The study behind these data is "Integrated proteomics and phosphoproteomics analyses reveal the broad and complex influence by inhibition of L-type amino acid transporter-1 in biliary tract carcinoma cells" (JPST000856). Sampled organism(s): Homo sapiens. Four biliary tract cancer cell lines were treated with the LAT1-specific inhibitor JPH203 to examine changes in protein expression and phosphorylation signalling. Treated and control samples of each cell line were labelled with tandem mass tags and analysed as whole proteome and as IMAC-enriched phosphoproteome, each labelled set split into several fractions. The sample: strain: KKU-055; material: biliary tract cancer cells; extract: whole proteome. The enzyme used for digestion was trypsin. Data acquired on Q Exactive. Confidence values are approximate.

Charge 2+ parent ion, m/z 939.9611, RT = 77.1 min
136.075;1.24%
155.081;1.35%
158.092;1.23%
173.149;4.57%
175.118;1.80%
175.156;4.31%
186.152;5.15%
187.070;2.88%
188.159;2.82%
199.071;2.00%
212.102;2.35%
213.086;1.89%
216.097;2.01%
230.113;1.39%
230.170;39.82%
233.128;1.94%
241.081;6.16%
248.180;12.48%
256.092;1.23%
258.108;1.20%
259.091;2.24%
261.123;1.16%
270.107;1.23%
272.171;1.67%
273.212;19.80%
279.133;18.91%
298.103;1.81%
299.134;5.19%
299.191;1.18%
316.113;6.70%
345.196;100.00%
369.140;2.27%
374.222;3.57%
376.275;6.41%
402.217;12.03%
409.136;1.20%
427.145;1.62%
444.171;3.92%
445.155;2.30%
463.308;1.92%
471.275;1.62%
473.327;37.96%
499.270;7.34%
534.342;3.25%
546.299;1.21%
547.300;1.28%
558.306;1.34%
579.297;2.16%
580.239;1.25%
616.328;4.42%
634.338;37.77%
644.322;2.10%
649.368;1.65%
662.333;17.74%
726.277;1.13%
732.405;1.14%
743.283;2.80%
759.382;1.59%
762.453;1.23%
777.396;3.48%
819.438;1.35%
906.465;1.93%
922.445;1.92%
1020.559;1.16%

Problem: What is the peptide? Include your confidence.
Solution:
* [Acetyl]-SEGESQTVLSSGSDPK[TMT6plex], 99%

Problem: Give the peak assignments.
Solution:
230.170 → intact tag
241.081 → b2-H2O
259.091 → b2
298.103 → b3-H2O
316.113 → b3
376.275 → y1
427.145 → b4-H2O
445.155 → b4
473.327 → y2
732.405 → y5
743.283 → b7-H2O
819.438 → y6
906.465 → y7

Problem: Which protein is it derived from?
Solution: Nuclear receptor-binding protein (NRBP1, Q9UHY1), residues 2 to 17.

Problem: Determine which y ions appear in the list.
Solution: y1, y2, y5, y6 and y7.